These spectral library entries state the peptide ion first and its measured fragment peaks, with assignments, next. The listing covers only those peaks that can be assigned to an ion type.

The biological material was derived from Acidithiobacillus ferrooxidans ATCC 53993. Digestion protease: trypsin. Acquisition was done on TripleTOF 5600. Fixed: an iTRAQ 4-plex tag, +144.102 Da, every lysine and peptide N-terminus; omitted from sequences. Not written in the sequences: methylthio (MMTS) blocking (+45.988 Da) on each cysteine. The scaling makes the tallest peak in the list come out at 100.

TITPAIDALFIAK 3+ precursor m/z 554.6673
120.080	18	immonium F
145.109	9	intact tag
218.163	12	a1
229.117	11	int ID
246.158	23	b1
291.214	53	y1
300.155	5	int AID
331.246	5	a2
359.240	28	b2
362.250	98	y2
397.206	16	int PAID
432.288	5	a3
442.275	47	b3-H2O
460.285	64	b3
475.333	40	y3
539.331	6	b4-H2O
557.348	5	b4
600.377	10	a5
622.397	37	y4
628.373	100	b5
735.487	7	y5
741.460	11	b6
806.529	4	y6
856.482	35	b7
927.531	18	b8
1040.615	3	b9
ID confidence: 0.99